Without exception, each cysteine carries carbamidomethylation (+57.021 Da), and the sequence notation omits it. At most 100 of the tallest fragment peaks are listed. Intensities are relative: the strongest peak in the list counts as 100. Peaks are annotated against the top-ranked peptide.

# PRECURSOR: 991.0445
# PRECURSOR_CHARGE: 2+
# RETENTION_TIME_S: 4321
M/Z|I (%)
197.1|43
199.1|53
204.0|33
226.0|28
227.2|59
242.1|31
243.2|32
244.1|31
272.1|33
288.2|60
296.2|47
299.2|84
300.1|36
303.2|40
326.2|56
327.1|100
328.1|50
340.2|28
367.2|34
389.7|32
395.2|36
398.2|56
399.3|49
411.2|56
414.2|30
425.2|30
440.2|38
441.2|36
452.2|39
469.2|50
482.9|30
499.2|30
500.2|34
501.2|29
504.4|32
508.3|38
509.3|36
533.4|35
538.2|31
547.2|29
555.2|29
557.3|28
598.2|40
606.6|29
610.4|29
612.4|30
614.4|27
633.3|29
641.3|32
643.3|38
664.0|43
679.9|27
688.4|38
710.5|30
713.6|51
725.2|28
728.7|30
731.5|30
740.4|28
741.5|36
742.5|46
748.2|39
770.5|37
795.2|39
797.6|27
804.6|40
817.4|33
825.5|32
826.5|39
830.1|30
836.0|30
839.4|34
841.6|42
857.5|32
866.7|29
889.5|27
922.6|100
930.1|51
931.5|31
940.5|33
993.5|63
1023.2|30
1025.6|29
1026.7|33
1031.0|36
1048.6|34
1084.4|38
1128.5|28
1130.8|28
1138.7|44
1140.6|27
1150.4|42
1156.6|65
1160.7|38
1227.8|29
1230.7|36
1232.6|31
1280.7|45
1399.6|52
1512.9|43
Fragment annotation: y3 = 411.2 | y6 = 710.5 | y8 = 922.6 | y9 = 993.5 | y10 = 1156.6 | y12 = 1399.6 | y13 = 1512.9 | b2 = 227.2 | b3 = 340.2 | b4 = 469.2 | a2 = 199.1 | a7 = 797.6 | y7 or b7 = 825.5
Interpretation: LLLELDQYAPDVAELIR[+10.0083] [confident]
Calculated mass: 1980.0807 Da
Intensity explained: 17%
Bonds covered: 9 of 16
Protein match: GPI-anchor transamidase component PIGU (PIGU, Q9H490)
Location: 112-128
Protein's organism: Homo sapiens
Stretches of unproven order: D6-Q7, P10-D11, V12-E14, L15-R17

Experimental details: The sample was sourced from Homo sapiens. The sample: strain: HEK293 Flp-In T-REx; material: whole cell lysate; medium: SILAC DMEM high glucose with 10% dialyzed FBS; time: 72 h after siRNA transfection; silac mix: TRABD siRNA versus non-targeting siRNA. Peptides were produced with trypsin as the protease. Spectra were recorded on Orbitrap Ascend using HCD fragmentation. Fragment masses are of low resolution, good to about 0.5 m/z.